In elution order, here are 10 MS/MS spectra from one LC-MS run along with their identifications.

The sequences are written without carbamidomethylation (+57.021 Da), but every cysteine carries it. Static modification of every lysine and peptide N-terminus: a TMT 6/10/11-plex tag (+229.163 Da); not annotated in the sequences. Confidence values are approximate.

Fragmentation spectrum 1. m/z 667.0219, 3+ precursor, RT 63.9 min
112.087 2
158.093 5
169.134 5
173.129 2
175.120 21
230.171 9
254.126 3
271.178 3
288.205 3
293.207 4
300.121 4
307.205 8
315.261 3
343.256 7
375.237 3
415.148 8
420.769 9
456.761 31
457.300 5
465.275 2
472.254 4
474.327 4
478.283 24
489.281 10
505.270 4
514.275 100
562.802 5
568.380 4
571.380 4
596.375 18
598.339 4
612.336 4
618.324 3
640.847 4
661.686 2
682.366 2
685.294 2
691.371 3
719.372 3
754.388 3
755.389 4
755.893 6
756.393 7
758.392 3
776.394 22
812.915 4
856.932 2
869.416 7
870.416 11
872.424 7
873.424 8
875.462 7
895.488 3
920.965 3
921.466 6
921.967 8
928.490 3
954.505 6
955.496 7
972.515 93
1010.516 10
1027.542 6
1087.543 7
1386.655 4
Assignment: INRPSDDPVGTENSLR
Estimated probability: 0.99
Mods: only the fixed ones; Monoisotopic mass: 1998.0333 Da; Protein's organism: Desulfitobacterium hafniense; Precursor neutral mass: 1998.044 Da
Peak assignments:
ion	m/z
y1	175.120
y2	288.205
y3	375.237
y4	489.281
y5	618.324
y6	719.372
y7	776.394
y8	875.462
y9	972.515
y10	1087.543
y13	1386.655
b1	343.256
b2	457.300
b3++	307.205
b6++	456.761
b7	1027.542
b7++	514.275
b8++	562.802
b9++	612.336
b10++	640.847
b11++	691.371
b12++	755.893
b13++	812.915
y1-NH3	158.093
y2-NH3	271.178
y4-NH3	472.254
y9-H2O	954.505
y9-NH3	955.496
b3-NH3	596.375
b6-NH3	895.488
b7-NH3	1010.516
b7-H2O++	505.270
b11-H2O++	682.366
a1	315.261
internal PSD	300.121
internal PSDD	415.148
R-NH3 immonium	112.087
tag ion	230.171
b12++ 13C	756.393

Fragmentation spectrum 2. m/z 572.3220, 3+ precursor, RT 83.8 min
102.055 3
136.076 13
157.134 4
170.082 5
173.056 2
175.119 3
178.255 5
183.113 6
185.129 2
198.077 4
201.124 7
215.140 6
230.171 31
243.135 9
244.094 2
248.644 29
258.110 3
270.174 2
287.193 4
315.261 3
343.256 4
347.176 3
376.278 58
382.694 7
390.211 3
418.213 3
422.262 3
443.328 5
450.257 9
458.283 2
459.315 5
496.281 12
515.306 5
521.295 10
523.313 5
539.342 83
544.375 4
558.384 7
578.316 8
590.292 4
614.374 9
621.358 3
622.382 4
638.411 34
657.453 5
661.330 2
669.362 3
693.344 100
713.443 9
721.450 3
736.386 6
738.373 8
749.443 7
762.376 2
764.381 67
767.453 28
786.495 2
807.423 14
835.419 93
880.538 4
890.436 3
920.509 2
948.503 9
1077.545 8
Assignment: GYAGDAAIEVYK
Estimated probability: 0.99
Mods: only the fixed ones; Monoisotopic mass: 1713.9343 Da; Protein's organism: Desulfitobacterium hafniense; Precursor neutral mass: 1713.944 Da
Peak assignments:
ion	m/z
y1	376.278
y2	539.342
y2++	270.174
y3	638.411
y4	767.453
y5	880.538
b1	287.193
b2	450.257
b3	521.295
b4	578.316
b5	693.344
b6	764.381
b7	835.419
b8	948.503
b9	1077.545
y4-H2O	749.443
a2	422.262
a6	736.386
a7	807.423
a8	920.509
internal AI-CO	157.134
internal GD	173.056
internal AI	185.129
internal IE-CO	215.140
internal IE	243.135
internal AGD	244.094
internal DAA	258.110
E immonium	102.055
Y immonium	136.076
tag ion	230.171

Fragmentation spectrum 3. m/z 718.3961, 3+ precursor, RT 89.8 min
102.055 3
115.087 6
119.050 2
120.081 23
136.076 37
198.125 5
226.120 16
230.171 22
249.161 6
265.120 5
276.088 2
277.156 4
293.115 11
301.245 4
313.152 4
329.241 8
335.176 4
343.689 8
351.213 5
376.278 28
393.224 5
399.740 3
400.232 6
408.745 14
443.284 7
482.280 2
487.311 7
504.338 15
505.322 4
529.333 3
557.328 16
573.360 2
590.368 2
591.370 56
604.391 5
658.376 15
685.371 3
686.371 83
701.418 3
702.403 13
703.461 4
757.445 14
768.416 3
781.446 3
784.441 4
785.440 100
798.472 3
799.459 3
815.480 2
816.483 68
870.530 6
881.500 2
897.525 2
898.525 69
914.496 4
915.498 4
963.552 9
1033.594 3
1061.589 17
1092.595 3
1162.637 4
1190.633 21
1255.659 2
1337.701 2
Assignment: VNNEVIYEFPQSQK
Estimated probability: 0.99
Mods: only the fixed ones; Monoisotopic mass: 2152.1570 Da; Protein's organism: Desulfitobacterium hafniense; Precursor neutral mass: 2152.166 Da
Peak assignments:
ion	m/z
y1	376.278
y2	504.338
y3	591.370
y5	816.483
y5++	408.745
y6	963.552
y6++	482.280
y7	1092.595
y8	1255.659
b1	329.241
b2	443.284
b3	557.328
b4	686.371
b5	785.440
b6	898.525
b7	1061.589
b8	1190.633
b9	1337.701
y2-NH3	487.311
y3-H2O	573.360
y4-H2O	701.418
y4-NH3	702.403
y4-H2O++	351.213
y5-H2O	798.472
y5-NH3	799.459
y5-H2O++	399.740
y5-NH3++	400.232
b5-NH3	768.416
b6-NH3	881.500
a1	301.245
a3	529.333
a4	658.376
a5	757.445
a6	870.530
a7	1033.594
a8	1162.637
internal PQ-CO	198.125
internal PQ	226.120
internal IY-CO	249.161
internal YE-CO	265.120
internal IY	277.156
internal YE	293.115
internal PQS	313.152
E immonium	102.055
F immonium	120.081
Y immonium	136.076
tag ion	230.171

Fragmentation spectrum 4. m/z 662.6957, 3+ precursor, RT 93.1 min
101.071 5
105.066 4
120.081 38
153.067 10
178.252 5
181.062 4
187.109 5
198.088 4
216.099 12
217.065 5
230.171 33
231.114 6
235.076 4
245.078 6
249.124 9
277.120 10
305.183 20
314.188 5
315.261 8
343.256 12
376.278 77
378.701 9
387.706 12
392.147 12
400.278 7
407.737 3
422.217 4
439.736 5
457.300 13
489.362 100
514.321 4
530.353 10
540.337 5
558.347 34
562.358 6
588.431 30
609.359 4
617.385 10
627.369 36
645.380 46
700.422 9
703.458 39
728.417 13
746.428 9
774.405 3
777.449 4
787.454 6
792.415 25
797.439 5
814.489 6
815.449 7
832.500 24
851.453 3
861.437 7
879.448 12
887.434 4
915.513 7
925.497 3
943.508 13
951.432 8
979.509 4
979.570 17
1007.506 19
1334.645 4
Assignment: IGGTSM(ox)SQFEDVLK
Estimated probability: 0.99
Mods: oxidation on M6; Monoisotopic mass: 1985.0545 Da; Protein's organism: Desulfitobacterium hafniense; Precursor neutral mass: 1985.065 Da
Peak assignments:
ion	m/z
y1	376.278
y2	489.362
y3	588.431
y4	703.458
y5	832.500
y6	979.570
b1	343.256
b2	400.278
b3	457.300
b4	558.347
b5	645.380
b6	792.415
b7	879.448
b8	1007.506
y5-H2O	814.489
b4-H2O	540.337
b5-H2O	627.369
b6-CH4SO	728.417
b6-H2O	774.405
b7-CH4SO	815.449
b7-H2O	861.437
b8-CH4SO	943.508
b11-CH4SO	1334.645
a1	315.261
a4	530.353
a5	617.385
a7	851.453
a8	979.509
internal SQ-H2O	198.088
internal SQ	216.099
internal SM(ox)-H2O	217.065
internal SM(ox)	235.076
internal ED	245.078
internal FE-CO	249.124
internal FE	277.120
internal FED	392.147
Q immonium	101.071
F immonium	120.081
tag ion	230.171

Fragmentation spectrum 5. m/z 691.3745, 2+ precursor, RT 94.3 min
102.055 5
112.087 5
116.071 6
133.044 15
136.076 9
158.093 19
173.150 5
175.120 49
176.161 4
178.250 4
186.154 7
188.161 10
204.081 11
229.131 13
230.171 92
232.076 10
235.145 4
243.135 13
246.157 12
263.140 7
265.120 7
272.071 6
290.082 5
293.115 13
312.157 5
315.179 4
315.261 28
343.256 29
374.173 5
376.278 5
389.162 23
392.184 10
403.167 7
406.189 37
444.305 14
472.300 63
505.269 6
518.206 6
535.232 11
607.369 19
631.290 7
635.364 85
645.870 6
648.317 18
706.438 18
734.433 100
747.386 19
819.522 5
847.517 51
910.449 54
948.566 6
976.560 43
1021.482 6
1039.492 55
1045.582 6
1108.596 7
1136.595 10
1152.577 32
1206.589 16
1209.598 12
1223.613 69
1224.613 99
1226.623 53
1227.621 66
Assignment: LEYVLECAR
Estimated probability: 0.99
Mods: only the fixed ones; Monoisotopic mass: 1380.7274 Da; Protein's organism: Desulfitobacterium hafniense; Precursor neutral mass: 1380.734 Da
Peak assignments:
ion	m/z
y1	175.120
y2	246.157
y3	406.189
y4	535.232
y5	648.317
y6	747.386
y7	910.449
y8	1039.492
b1	343.256
b2	472.300
b3	635.364
b4	734.433
b5	847.517
b6	976.560
b7	1136.595
y1-NH3	158.093
y2-NH3	229.131
y3-NH3	389.162
y4-NH3	518.206
y5-NH3	631.290
y8-H2O	1021.482
a1	315.261
a2	444.305
a3	607.369
a4	706.438
a5	819.522
a6	948.566
a7	1108.596
internal CA-CO	204.081
internal CA	232.076
internal YV-CO	235.145
internal LE	243.135
internal YV	263.140
internal EY-CO	265.120
internal EC-H2O	272.071
internal EC	290.082
internal EY	293.115
internal EYV-H2O	374.173
internal EYV	392.184
internal LEC	403.167
internal EYVL	505.269
E immonium	102.055
R-NH3 immonium	112.087
C(cam) immonium	133.044
Y immonium	136.076
tag ion	230.171

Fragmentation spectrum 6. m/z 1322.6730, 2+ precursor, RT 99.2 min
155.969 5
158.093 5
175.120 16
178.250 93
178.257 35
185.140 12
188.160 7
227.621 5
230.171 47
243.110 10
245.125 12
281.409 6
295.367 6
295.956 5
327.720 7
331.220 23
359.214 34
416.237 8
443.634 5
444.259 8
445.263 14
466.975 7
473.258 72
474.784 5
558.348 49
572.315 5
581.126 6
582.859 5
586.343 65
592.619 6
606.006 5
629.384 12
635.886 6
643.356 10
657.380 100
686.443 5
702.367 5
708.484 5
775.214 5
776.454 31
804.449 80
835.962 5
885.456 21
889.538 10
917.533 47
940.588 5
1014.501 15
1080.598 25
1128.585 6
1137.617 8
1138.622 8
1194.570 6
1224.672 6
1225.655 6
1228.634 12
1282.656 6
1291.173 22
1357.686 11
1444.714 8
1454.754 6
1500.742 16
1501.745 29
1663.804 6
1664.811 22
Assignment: EGGIAFIYGSQTIENQAQM(ox)VSR
Estimated probability: 0.90
Mods: oxidation on M19; Monoisotopic mass: 2643.3166 Da; Protein's organism: Desulfitobacterium hafniense; Precursor neutral mass: 2643.331 Da
Peak assignments:
ion	m/z
y1	175.120
b1	359.214
b2	416.237
b3	473.258
b4	586.343
b5	657.380
b6	804.449
b7	917.533
b8	1080.598
b9	1137.617
y1-NH3	158.093
y2-NH3	245.125
y4-CH4SO	444.259
y5-CH4SO	572.315
y6-CH4SO	643.356
y8-CH4SO	885.456
y9-CH4SO	1014.501
y11-CH4SO	1228.634
y14-CH4SO	1500.742
y15-CH4SO	1663.804
a1	331.220
a3	445.263
a4	558.348
a5	629.384
a6	776.454
a7	889.538
internal NQ	243.110
tag ion	230.171
b9 13C	1138.622

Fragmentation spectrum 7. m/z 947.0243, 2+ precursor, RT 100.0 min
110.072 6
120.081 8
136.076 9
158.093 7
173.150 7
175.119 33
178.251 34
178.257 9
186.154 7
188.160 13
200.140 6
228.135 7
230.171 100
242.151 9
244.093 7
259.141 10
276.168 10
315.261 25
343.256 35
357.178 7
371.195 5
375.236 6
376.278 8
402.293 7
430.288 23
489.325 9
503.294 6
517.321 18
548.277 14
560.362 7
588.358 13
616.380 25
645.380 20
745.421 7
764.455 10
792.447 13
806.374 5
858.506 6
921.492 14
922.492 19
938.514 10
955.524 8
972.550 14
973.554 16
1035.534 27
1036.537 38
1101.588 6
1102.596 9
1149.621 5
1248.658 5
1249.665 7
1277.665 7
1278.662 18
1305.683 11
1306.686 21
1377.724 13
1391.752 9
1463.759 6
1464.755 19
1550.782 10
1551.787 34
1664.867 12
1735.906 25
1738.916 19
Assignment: LSSAGFENIELQVTR
Estimated probability: 0.99
Mods: only the fixed ones; Monoisotopic mass: 1892.0206 Da; Protein's organism: Desulfitobacterium hafniense; Precursor neutral mass: 1892.034 Da
Peak assignments:
ion	m/z
y1	175.119
y2	276.168
y3	375.236
y4	503.294
y5	616.380
y6	745.421
y7	858.506
y8	972.550
y9	1101.588
y10	1248.658
y11	1305.683
y13	1463.759
y14	1550.782
b1	343.256
b2	430.288
b3	517.321
b4	588.358
b5	645.380
b6	792.447
b7	921.492
b8	1035.534
b10	1277.665
y1-NH3	158.093
y2-NH3	259.141
y8-NH3	955.524
a1	315.261
a2	402.293
a3	489.325
a4	560.362
a6	764.455
a10	1249.665
precursor-NH3++	938.514
internal NI-CO	200.140
internal NI	228.135
internal LQ	242.151
internal EN	244.093
internal ENI	357.178
internal ELQ	371.195
F immonium	120.081
tag ion	230.171
y8 13C	973.554

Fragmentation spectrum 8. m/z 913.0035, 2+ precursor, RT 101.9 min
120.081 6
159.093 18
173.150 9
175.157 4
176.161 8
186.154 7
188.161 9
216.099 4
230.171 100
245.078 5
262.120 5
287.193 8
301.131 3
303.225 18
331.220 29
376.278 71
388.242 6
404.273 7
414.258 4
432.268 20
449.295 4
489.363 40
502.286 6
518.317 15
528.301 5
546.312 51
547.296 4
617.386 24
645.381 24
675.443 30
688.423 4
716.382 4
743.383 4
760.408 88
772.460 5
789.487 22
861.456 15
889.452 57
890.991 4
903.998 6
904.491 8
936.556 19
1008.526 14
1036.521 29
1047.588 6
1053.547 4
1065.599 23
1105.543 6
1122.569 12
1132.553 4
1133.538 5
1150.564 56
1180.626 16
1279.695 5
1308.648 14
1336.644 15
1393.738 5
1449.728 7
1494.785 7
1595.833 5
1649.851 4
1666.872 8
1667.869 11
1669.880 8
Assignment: TTNVDEFNWLK
Estimated probability: 0.99
Mods: only the fixed ones; Monoisotopic mass: 1823.9823 Da; Protein's organism: Desulfitobacterium hafniense; Precursor neutral mass: 1823.992 Da
Peak assignments:
ion	m/z
y1	376.278
y2	489.363
y3	675.443
y4	789.487
y5	936.556
y6	1065.599
y7	1180.626
y8	1279.695
y9	1393.738
y10	1494.785
b1	331.220
b2	432.268
b3	546.312
b4	645.381
b5	760.408
b6	889.452
b7	1036.521
b8	1150.564
b9	1336.644
b10	1449.728
y4-NH3	772.460
y6-H2O	1047.588
b2-H2O	414.258
b3-H2O	528.301
b5-NH3	743.383
b8-H2O	1132.553
b8-NH3	1133.538
a1	303.225
a2	404.273
a3	518.317
a4	617.386
a6	861.456
a7	1008.526
a8	1122.569
a9	1308.648
precursor-H2O++	903.998
precursor-NH3++	904.491
internal TN	216.099
internal DE	245.078
internal FN	262.120
internal NW	301.131
F immonium	120.081
W immonium	159.093
tag ion	230.171

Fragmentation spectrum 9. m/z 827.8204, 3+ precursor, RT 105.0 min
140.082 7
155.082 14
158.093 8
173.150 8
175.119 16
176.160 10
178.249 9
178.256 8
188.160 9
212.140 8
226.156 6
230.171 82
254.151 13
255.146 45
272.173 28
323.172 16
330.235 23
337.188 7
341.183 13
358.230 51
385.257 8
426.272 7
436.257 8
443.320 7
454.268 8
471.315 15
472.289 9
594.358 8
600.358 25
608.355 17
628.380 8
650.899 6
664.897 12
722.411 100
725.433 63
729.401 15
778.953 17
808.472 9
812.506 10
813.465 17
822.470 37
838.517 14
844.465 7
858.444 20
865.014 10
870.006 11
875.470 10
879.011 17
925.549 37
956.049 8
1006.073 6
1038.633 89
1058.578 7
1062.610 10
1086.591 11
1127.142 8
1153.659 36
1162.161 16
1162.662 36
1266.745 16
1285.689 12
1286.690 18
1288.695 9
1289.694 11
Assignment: QLEEEKLDISLPGVSLPR
Estimated probability: 0.99
Mods: only the fixed ones; Monoisotopic mass: 2480.4256 Da; Protein's organism: Desulfitobacterium hafniense; Precursor neutral mass: 2480.439 Da
Peak assignments:
ion	m/z
y1	175.119
y2	272.173
y3	385.257
y4	472.289
y6	628.380
y7	725.433
y8	838.517
y9	925.549
y10	1038.633
y11	1153.659
y12	1266.745
y13++	812.506
y16++	1006.073
y17++	1062.610
b1	358.230
b2	471.315
b3	600.358
b4	729.401
b5	858.444
b6++	608.355
b7++	664.897
b8++	722.411
b9++	778.953
b10++	822.470
b11++	879.011
b13++	956.049
y1-NH3	158.093
y2-NH3	255.146
b10-H2O++	813.465
b11-H2O++	870.006
a1	330.235
a2	443.320
internal PG	155.082
internal PGV	254.151
internal PGVS	341.183
internal PGVSL	454.268
tag ion	230.171

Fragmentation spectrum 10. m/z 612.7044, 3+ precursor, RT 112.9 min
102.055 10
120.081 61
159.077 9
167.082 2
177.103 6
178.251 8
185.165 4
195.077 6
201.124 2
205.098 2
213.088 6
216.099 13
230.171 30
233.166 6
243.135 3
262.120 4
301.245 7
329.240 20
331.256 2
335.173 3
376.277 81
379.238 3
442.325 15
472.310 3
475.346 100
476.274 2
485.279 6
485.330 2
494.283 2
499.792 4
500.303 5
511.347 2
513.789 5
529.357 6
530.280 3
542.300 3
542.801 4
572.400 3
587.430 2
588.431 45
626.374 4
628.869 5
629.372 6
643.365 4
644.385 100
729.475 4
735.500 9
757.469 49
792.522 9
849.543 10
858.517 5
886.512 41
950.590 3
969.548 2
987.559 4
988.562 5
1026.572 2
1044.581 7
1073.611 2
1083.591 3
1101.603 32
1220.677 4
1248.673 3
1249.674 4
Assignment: VISDLETGGFLVK
Estimated probability: 0.99
Mods: only the fixed ones; Monoisotopic mass: 1835.0810 Da; Protein's organism: Desulfitobacterium hafniense; Precursor neutral mass: 1835.091 Da
Peak assignments:
ion	m/z
y1	376.277
y2	475.346
y3	588.431
y4	735.500
y5	792.522
y6	849.543
y7	950.590
b1	329.240
b2	442.325
b3	529.357
b4	644.385
b5	757.469
b6	886.512
b7	987.559
b8	1044.581
b9	1101.603
b10	1248.673
b3-H2O	511.347
b4-H2O	626.374
b7-H2O	969.548
b8-H2O	1026.572
b9-H2O	1083.591
a1	301.245
a5	729.475
a6	858.517
a9	1073.611
a10	1220.677
internal TG	159.077
internal GF-CO	177.103
internal IS	201.124
internal GF	205.098
internal TGG	216.099
internal LE	243.135
internal GGF	262.120
E immonium	102.055
F immonium	120.081
tag ion	230.171
b7 13C	988.562
b10 13C	1249.674

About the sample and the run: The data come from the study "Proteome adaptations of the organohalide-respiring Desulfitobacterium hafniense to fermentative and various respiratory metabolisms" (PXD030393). The biological source of the sample is Desulfitobacterium hafniense DCB-2. Recorded for this sample: strain: DCB-2; material: cells; extract: OFF-Gel peptide fraction; fraction: 02. Digested with trypsin. Instrument: Orbitrap Fusion Lumos, HCD.